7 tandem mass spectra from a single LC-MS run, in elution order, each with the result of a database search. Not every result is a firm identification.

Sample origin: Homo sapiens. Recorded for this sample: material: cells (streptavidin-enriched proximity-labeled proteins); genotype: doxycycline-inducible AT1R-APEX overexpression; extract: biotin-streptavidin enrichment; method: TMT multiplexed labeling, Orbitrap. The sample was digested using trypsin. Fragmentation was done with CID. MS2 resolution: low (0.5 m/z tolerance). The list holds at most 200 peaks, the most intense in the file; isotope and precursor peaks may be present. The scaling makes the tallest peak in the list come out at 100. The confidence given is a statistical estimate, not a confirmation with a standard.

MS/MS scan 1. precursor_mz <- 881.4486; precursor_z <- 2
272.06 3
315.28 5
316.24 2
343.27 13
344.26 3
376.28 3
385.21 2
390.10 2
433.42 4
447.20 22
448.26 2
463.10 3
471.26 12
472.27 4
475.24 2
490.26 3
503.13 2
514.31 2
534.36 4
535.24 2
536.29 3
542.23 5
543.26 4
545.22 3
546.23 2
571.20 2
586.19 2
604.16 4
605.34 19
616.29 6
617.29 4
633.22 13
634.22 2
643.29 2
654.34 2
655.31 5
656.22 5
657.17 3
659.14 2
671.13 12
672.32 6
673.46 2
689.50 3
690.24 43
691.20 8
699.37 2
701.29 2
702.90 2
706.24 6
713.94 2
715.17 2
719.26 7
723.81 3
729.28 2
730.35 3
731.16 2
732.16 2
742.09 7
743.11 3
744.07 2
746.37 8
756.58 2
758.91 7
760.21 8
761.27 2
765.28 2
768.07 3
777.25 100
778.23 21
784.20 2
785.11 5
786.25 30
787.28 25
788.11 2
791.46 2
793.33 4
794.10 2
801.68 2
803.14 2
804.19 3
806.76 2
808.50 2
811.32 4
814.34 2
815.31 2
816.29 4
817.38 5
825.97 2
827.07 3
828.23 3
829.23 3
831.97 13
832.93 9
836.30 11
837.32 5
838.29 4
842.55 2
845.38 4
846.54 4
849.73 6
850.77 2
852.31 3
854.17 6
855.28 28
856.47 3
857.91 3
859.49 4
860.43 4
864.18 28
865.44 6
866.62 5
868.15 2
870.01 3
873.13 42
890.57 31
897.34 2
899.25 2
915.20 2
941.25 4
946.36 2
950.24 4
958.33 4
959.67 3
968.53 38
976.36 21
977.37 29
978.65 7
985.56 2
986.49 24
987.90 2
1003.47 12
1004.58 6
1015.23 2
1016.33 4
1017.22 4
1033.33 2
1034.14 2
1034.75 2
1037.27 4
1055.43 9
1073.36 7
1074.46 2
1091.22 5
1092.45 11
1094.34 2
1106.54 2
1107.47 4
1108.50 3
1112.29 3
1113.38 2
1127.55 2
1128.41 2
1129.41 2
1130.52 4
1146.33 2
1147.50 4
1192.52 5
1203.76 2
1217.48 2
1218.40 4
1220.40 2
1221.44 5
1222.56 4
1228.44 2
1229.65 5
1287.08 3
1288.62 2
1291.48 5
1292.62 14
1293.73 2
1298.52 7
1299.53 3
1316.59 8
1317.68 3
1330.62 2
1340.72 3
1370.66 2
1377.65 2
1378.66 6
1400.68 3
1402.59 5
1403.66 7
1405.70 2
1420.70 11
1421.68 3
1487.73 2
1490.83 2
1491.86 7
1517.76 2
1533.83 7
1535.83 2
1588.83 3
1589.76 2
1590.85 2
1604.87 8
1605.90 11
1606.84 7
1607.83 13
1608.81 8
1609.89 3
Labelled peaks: 272.06 -> y2+ | 385.21 -> y3+ | 545.22 -> y4+ | 616.29 -> y5+ | 729.28 -> y6+ | 816.29 -> y7+ | 976.36 -> y8+ | 1220.40 -> y10+ | 1291.48 -> y11+ | 343.27 -> b1+ | 471.26 -> b2+ | 542.23 -> b3+ | 671.13 -> b4+ | 786.25 -> b5+ | 946.36 -> b6+ | 1033.33 -> b7+ | 1217.48 -> b9+ | 958.33 -> y8-H2O+ | 1073.36 -> y9-H2O+ | 1016.33 -> b7-NH3+ | 1129.41 -> b8-NH3+ | 514.31 -> a3+ | 643.29 -> a4+ | 472.27 -> b2+ isotope | 672.32 -> b4+ isotope
Top candidate: [+229.1629]-LQAEDC[+57.0215]SIAC[+57.0215]LPR - 0.90

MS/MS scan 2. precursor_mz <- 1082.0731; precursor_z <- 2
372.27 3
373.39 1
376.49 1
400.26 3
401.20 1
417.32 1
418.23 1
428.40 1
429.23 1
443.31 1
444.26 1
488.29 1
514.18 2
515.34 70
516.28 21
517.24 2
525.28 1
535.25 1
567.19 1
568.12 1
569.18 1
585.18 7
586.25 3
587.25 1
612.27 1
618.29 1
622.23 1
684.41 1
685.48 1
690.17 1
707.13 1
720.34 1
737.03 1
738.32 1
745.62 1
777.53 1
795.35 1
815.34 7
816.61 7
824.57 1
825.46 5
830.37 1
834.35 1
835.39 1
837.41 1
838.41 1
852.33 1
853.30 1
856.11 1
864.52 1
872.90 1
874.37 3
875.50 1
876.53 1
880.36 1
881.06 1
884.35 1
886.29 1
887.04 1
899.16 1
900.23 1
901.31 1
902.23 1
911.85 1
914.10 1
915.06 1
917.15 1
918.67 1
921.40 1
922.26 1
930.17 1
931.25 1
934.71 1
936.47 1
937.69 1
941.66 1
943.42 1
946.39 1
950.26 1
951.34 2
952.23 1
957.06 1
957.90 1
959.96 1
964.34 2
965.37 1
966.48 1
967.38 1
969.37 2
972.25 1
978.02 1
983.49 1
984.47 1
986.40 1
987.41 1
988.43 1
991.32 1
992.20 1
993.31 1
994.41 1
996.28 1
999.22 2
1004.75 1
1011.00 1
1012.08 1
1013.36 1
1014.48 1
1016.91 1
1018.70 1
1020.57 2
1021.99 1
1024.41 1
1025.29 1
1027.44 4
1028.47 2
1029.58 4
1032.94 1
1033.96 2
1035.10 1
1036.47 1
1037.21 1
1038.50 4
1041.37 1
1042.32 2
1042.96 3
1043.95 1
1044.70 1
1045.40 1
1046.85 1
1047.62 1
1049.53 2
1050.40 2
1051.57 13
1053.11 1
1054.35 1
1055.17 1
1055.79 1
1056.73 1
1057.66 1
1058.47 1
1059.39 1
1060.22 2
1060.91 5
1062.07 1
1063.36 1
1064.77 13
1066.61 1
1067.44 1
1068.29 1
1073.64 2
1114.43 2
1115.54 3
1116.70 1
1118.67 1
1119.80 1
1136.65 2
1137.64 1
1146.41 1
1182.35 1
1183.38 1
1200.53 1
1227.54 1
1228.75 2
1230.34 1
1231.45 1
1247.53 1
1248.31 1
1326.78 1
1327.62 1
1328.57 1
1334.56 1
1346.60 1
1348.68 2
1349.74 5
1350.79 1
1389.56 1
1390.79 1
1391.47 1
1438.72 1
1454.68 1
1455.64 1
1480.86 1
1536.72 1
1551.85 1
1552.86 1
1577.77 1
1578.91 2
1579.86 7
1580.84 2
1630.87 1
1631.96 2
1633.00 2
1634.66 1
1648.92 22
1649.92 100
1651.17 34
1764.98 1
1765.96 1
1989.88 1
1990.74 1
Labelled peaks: 585.18 -> y5+ | 815.34 -> y7+ | 1027.44 -> y9+ | 1114.43 -> y10+ | 1648.92 -> y15+ | 400.26 -> b2+ | 515.34 -> b3+ | 1049.53 -> b8+ | 1348.68 -> b11+ | 1578.91 -> b13+ | 372.27 -> a2+ | 401.20 -> b2+ isotope | 516.28 -> b3+ isotope | 586.25 -> y5+ isotope | 1028.47 -> y9+ isotope
Top candidate: [+229.1629]-GIDPPQVLSPDMVPPSER - 0.90

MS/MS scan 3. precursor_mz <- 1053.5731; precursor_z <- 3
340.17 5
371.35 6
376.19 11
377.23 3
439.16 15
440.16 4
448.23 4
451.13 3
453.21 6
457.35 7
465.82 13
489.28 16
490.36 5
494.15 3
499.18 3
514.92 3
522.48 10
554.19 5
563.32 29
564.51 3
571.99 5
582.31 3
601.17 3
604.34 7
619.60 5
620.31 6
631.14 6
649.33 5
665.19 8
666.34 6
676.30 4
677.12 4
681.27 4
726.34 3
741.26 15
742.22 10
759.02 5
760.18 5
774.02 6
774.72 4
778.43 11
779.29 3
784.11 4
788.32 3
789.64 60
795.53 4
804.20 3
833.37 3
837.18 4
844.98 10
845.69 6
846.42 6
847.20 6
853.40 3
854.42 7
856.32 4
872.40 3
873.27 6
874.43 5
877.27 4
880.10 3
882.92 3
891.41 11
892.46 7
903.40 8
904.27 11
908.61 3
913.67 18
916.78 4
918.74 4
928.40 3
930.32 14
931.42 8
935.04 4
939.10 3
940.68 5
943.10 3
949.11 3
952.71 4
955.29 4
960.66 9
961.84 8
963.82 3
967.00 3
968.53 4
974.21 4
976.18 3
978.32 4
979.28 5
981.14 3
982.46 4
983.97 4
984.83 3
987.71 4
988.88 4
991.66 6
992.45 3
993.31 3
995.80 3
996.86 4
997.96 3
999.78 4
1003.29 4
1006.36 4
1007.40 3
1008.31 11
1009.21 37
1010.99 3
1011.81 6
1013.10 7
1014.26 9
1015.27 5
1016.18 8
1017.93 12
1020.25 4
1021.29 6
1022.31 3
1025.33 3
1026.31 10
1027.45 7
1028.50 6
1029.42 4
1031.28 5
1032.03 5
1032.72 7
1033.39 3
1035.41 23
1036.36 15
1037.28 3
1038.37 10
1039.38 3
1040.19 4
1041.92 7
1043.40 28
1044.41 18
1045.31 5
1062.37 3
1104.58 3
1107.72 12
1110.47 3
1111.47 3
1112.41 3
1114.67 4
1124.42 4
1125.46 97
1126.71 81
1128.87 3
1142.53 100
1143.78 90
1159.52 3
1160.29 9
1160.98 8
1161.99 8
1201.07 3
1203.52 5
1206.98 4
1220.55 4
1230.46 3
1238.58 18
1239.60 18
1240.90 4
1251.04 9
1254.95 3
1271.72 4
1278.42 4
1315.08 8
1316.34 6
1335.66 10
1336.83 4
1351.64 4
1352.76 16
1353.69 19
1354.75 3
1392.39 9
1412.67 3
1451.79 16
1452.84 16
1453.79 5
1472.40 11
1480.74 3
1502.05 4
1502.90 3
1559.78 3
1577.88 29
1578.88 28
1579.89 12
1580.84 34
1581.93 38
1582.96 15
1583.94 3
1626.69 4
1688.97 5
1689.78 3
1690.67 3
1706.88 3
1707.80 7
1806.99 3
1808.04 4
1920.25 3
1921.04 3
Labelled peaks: 376.19 -> y1+ | 1017.93 -> y14++ | 1125.46 -> b5+ | 563.32 -> b5++ | 1238.58 -> b6+ | 741.26 -> b8++ | 1335.66 -> b17++ | 1392.39 -> b18++ | 1107.72 -> b5-H2O+ | 1577.88 -> b9-H2O+ | 789.64 -> b9-H2O++ | 1452.84 -> a8+ | 904.27 -> y12++ or b11++ | 377.23 -> y1+ isotope | 1578.88 -> b9-H2O+ isotope
Top candidate: [+229.1629]-K[+229.1629]YDFLIIEDDPYYFLQFNK[+229.1629] - 0.75

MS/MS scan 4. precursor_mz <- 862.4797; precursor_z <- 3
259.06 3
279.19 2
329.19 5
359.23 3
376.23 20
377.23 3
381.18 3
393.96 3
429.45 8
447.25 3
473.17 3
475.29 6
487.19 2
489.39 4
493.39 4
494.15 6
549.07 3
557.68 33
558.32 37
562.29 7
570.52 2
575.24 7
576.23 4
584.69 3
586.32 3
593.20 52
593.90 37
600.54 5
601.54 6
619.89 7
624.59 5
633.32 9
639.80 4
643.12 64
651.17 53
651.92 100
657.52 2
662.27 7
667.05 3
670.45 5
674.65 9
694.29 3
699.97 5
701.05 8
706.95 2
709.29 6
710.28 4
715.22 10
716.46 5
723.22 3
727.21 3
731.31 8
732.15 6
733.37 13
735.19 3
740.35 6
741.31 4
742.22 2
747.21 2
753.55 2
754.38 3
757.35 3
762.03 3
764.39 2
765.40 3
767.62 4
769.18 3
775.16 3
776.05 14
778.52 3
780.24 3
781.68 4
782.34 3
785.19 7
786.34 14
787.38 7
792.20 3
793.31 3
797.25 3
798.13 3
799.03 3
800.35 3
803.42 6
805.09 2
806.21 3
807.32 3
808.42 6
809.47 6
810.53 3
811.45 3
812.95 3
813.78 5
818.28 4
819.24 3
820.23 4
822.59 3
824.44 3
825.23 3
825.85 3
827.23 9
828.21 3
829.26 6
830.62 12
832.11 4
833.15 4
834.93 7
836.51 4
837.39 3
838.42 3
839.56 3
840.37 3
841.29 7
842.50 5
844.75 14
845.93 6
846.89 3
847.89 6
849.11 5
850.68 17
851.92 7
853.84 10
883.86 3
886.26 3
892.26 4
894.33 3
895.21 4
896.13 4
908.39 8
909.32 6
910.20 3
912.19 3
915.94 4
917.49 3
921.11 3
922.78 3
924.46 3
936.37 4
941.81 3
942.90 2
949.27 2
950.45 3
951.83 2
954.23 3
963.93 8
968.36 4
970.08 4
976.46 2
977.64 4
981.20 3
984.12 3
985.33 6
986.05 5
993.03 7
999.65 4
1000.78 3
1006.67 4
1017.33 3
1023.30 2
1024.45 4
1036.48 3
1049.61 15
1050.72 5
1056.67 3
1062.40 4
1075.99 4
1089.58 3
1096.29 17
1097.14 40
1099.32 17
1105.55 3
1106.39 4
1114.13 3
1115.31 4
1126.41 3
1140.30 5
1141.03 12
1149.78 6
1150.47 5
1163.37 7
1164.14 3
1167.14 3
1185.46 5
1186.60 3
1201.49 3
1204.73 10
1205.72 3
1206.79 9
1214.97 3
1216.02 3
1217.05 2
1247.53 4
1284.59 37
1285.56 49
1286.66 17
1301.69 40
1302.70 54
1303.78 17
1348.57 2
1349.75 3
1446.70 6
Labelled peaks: 376.23 -> y1+ | 475.29 -> y2+ | 562.29 -> y3+ | 808.42 -> y5+ | 1204.73 -> y9+ | 1301.69 -> y10+ | 651.17 -> y10++ | 473.17 -> b2+ | 586.32 -> b3+ | 715.22 -> b4+ | 786.34 -> b5+ | 429.45 -> b6++ | 557.68 -> b8++ | 1185.46 -> b9+ | 1284.59 -> b10+ | 643.12 -> b10++ | 558.32 -> a3+ | 731.31 -> b12-H2O++ or b12-NH3++ | 377.23 -> y1+ isotope | 787.38 -> b5+ isotope | 1205.72 -> y9+ isotope
Top candidate: [+229.1629]-DQLEAAQEAVPPADIVFSVK[+229.1629] - 0.99

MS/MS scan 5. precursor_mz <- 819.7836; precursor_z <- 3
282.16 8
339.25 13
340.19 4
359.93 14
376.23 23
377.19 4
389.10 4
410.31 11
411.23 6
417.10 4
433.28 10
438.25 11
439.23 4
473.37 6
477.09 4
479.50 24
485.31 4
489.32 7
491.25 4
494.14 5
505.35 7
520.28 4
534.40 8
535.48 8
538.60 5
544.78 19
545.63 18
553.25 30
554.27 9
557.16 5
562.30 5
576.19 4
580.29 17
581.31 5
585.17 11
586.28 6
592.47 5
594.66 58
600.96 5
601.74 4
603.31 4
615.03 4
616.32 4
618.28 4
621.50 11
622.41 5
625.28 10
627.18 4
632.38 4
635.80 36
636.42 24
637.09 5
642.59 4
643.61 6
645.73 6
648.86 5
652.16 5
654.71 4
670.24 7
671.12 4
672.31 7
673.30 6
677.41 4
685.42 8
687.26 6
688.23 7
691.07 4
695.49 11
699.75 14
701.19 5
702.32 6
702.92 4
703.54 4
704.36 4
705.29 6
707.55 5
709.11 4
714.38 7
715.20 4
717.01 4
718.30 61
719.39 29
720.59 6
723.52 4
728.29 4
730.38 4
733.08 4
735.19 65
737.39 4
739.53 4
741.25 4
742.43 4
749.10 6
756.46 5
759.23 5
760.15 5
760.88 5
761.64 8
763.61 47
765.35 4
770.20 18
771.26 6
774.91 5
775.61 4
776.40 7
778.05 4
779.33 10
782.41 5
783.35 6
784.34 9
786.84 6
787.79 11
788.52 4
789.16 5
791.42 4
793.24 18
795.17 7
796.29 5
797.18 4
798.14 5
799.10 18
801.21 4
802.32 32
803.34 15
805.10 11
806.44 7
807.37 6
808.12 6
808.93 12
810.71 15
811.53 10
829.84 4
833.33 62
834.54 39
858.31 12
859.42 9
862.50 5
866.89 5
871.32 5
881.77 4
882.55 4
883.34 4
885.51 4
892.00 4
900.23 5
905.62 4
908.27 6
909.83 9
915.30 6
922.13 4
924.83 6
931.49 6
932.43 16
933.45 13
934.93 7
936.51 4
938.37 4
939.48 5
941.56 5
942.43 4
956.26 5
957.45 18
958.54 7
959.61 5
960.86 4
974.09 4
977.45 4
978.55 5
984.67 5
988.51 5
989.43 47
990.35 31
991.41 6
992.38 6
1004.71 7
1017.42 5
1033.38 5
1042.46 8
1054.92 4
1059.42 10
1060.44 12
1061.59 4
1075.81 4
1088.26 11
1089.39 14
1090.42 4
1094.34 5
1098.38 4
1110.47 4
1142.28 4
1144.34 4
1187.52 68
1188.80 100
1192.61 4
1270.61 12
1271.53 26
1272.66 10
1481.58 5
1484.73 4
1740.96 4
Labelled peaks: 376.23 -> y1+ | 433.28 -> y2+ | 718.30 -> y5+ | 833.33 -> y6+ | 932.43 -> y7+ | 989.43 -> y8+ | 1060.44 -> y9+ | 1270.61 -> y11+ | 635.80 -> y11++ | 672.31 -> b4+ | 858.31 -> b6+ | 957.45 -> b7+ | 544.78 -> b8++ | 1187.52 -> b9+ | 699.75 -> b11++ | 735.19 -> b12++ | 763.61 -> b13++ | 603.31 -> y4-H2O+ | 1042.46 -> y9-H2O+ | 909.83 -> b16-H2O++ | 377.19 -> y1+ isotope | 719.39 -> y5+ isotope | 958.54 -> b7+ isotope | 990.35 -> y8+ isotope | 1061.59 -> y9+ isotope
Top candidate: [+229.1629]-DDVIGEVMVPLAGVDPSTGK[+229.1629] - 0.99

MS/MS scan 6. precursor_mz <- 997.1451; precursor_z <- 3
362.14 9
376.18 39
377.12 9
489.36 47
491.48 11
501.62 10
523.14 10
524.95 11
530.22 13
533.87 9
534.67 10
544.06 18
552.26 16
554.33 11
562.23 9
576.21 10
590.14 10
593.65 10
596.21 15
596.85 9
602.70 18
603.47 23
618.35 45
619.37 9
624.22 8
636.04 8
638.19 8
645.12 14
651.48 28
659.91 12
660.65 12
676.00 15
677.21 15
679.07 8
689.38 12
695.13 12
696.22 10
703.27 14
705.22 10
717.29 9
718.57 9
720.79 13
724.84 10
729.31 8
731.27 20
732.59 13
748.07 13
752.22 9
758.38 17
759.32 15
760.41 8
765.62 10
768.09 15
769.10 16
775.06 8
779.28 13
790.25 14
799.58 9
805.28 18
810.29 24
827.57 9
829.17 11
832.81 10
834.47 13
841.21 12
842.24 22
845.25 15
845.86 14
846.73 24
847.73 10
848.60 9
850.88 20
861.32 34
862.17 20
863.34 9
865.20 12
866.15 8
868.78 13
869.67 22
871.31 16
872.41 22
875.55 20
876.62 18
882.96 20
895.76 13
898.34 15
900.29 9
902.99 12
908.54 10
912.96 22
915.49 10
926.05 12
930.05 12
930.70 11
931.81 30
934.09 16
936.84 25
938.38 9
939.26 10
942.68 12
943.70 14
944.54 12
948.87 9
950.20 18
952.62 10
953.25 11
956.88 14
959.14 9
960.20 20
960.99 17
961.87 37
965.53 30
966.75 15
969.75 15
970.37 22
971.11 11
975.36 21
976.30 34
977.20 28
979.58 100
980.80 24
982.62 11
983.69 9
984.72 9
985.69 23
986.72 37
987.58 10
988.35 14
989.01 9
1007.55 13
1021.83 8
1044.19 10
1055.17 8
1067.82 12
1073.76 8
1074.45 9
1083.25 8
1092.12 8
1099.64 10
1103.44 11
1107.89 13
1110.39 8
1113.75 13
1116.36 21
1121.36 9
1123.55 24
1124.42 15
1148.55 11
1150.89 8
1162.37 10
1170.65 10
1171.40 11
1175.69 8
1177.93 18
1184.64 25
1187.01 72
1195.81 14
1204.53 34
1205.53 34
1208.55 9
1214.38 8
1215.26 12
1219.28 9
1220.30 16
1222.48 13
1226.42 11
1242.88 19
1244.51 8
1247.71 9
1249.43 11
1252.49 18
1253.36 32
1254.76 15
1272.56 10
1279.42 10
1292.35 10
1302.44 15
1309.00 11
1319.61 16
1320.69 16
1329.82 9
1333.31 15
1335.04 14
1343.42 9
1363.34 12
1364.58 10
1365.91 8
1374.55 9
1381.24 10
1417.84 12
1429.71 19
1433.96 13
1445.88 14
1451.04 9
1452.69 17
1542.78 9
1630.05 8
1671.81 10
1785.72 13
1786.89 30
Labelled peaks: 376.18 -> y1+ | 489.36 -> y2+ | 618.35 -> y3+ | 731.27 -> y4+ | 1204.53 -> y8+ | 1319.61 -> y9+ | 724.84 -> y10++ | 934.09 -> y13++ | 1007.55 -> y14++ | 677.21 -> b4+ | 790.25 -> b5+ | 861.32 -> b6+ | 976.30 -> b7+ | 1123.55 -> b8+ | 1252.49 -> b9+ | 1785.72 -> b13+ | 1187.01 -> b18++ | 377.12 -> y1+ isotope | 619.37 -> y3+ isotope | 862.17 -> b6+ isotope | 1124.42 -> b8+ isotope
Top candidate: [+229.1629]-ADFNLADFEC[+57.0215]EEDPFDNLELK[+229.1629] - 0.99

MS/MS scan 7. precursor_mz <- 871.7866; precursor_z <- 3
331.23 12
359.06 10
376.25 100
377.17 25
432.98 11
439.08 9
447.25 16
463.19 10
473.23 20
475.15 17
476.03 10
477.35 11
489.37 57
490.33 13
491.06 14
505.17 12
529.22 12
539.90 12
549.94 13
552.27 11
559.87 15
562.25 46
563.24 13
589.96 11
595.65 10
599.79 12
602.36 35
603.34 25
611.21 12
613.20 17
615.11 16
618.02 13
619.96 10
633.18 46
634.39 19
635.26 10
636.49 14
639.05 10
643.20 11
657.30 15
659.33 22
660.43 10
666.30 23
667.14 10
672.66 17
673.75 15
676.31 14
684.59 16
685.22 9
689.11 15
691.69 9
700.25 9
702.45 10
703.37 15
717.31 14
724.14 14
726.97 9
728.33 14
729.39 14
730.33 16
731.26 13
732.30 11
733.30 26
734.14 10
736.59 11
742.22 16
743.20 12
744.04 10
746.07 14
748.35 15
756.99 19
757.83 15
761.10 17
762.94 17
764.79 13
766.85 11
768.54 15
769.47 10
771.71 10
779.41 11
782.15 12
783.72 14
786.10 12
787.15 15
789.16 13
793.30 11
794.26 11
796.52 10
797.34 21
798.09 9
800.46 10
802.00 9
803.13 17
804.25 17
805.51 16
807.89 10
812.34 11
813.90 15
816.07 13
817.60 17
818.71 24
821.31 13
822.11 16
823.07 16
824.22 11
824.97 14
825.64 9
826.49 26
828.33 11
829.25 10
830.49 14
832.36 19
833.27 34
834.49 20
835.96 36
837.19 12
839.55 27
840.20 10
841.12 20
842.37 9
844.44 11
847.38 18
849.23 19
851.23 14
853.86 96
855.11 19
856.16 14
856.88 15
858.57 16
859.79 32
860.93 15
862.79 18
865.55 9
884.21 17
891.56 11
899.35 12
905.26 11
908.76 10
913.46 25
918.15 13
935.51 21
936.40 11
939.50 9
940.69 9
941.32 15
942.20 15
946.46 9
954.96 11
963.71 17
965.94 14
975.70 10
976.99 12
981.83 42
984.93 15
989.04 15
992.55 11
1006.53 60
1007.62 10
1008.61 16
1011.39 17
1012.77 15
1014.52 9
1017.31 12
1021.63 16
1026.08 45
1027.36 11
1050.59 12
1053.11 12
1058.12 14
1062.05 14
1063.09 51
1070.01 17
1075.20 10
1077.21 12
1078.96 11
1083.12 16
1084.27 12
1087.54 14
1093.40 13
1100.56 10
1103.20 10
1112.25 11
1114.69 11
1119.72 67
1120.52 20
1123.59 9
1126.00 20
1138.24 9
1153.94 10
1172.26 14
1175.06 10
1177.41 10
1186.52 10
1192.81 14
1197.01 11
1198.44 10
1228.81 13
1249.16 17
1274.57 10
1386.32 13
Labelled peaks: 376.25 -> y1+ | 489.37 -> y2+ | 602.36 -> y3+ | 659.33 -> y4+ | 935.51 -> y6+ | 981.83 -> y14++ | 331.23 -> b1+ | 1006.53 -> b15++ | 1119.72 -> b17++ | 1063.09 -> y15++ or b16++ | 377.17 -> y1+ isotope | 490.33 -> y2+ isotope | 660.43 -> y4+ isotope | 936.40 -> y6+ isotope
Top candidate: [+229.1629]-TASYEEEVETYFFEGLLK[+229.1629] - 0.70 / [+229.1629]-YDSAPATDGSGTALGWTVAWK[+229.1629] via the M+1 peak - 0.05